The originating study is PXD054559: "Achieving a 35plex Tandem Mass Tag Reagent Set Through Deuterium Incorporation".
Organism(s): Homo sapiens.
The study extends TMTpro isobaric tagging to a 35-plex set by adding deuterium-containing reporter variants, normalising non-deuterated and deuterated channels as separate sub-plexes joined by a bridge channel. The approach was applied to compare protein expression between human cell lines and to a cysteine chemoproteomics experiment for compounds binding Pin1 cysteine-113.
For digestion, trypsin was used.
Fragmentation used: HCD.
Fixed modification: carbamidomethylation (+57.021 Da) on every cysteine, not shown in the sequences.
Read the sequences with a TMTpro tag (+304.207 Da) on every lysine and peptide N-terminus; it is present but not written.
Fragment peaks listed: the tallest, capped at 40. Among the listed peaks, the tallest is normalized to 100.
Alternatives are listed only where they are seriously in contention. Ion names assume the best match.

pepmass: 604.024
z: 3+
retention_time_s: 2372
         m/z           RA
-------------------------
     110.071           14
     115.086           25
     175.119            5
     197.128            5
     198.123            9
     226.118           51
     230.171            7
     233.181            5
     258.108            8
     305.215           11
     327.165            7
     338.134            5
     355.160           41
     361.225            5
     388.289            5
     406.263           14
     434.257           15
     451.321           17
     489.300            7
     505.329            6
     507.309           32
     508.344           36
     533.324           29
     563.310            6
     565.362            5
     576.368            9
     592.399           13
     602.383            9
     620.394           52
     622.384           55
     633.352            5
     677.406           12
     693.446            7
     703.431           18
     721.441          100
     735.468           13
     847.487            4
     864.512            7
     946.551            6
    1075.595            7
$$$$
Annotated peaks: 198.12 int PQ-CO, 226.12 int PQ, 258.11 int QE, 305.22 whole tag, 327.17 int TPQ, 355.16 int PQE, 406.26 b1, 451.32 y1, 489.30 b2-H2O, 507.31 b2, 508.34 y2, 592.40 a3, 602.38 b3-H2O, 620.39 b3, 622.38 y3, 693.45 a4, 703.43 b4-H2O, 721.44 b4, 735.47 y4, 847.49 y5-NH3, 864.51 y5, 946.55 b6, 1075.60 b7
Match: TTITPQEINGK
Confidence in the match: high
Lower-ranked matches: none
PTMs: only the fixed ones
Molecular formula: C67[13C]14H138N16[15N]4O25
Calculated mass: 1809.0493 Da
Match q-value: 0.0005
Protein match: Alpha-actinin-1 (ACTN1, P12814)
Residues: 593-603
Species: Homo sapiens
Cleavage: one end was not made by the enzyme
Residues whose order the peaks leave open: P5-Q6